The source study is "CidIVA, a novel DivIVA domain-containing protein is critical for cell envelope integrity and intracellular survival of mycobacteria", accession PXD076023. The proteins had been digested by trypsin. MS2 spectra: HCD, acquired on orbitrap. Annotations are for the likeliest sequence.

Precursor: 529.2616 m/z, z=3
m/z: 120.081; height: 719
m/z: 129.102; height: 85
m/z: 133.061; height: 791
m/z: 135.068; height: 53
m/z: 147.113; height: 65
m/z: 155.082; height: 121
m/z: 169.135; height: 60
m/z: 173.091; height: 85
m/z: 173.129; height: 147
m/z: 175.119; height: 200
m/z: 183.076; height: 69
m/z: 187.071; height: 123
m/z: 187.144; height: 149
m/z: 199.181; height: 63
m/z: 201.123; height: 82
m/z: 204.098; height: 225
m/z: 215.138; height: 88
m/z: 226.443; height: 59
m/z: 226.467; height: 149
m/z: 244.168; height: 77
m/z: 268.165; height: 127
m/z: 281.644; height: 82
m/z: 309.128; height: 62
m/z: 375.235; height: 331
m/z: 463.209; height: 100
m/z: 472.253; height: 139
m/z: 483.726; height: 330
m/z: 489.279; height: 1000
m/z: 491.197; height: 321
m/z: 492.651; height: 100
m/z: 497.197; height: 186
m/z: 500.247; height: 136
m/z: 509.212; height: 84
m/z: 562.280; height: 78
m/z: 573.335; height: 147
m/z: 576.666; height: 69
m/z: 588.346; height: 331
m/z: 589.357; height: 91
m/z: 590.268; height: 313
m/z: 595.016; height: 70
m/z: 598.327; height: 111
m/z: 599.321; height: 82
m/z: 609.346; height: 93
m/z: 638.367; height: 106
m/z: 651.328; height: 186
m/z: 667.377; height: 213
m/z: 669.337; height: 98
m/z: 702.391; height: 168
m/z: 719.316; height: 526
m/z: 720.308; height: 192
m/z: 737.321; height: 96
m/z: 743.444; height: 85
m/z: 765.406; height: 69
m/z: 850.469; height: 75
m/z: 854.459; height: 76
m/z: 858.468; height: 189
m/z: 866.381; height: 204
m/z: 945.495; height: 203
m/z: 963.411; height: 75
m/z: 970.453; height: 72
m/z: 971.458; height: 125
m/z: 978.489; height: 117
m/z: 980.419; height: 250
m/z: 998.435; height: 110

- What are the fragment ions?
  120.081: Imm-F, 173.091: a2, 173.129: int(SL-CO), 175.119: y1, 183.076: b2-H2O, 201.123: int(SL), 309.128: int(GNH), 375.235: y3, 472.253: y4-NH3, 489.279: y4, 491.197: b5-H2O, 509.212: b5, 588.346: y5, 590.268: b6-H2O, 702.391: y6, 719.316: b7-H2O, 737.321: b7, 866.381: b8-H2O, 978.489: y8, 980.419: b9-H2O, 998.435: b9

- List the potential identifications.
  EAGNHVEFNVNSLR
Reliability: 99%
Competing matches: none

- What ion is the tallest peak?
  m/z 489.279 represents y4, namely the last 4 residues (NSLR), charge 1+.

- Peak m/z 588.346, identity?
  m/z 588.346 is labelled y5, which refers to the last 5 residues (VNSLR), charge 1+.